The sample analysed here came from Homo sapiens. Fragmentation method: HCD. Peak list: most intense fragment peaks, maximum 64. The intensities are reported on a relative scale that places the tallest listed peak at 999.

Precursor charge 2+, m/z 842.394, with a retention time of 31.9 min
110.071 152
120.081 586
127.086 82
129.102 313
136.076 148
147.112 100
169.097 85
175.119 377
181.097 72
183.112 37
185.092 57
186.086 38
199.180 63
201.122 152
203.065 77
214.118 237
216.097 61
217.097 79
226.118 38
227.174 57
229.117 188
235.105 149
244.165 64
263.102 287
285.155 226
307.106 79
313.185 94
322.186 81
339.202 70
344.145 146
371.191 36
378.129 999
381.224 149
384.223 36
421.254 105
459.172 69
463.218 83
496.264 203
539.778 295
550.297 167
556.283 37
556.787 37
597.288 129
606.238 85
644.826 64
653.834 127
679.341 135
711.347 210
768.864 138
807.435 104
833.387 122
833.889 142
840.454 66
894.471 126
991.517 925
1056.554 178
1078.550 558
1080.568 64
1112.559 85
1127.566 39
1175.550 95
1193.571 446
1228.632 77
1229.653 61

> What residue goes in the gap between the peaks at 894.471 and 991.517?
A residue mass of 97.053, that of proline (P), matches the observed gap of 97.046.

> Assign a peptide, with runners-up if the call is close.
FDDLDSPSKEEVFR
Confidence: 99%
Close rivals: n/a

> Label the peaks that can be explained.
175.119 = y1+, 322.186 = y2+, 421.254 = y3+, 550.297 = y4+, 679.341 = y5+, 807.435 = y6+, 894.471 = y7+, 991.517 = y8+, 496.264 = y8++, 1078.550 = y9+, 539.778 = y9++, 1193.571 = y10+, 597.288 = y10++, 653.834 = y11++, 711.347 = y12++, 768.864 = y13++, 263.102 = b2+, 378.129 = b3+, 606.238 = b5+, 644.826 = y11-H2O++, 235.105 = a2+, 833.387 = parent-H2O++, 833.889 = parent-NH3++, 185.092 = int. SP, 201.122 = int. DL-CO, 203.065 = int. DS, 229.117 = int. DL, 313.185 = int. PSK, 344.145 = int. DDL, 459.172 = int. DDLD, 120.081 = imm. F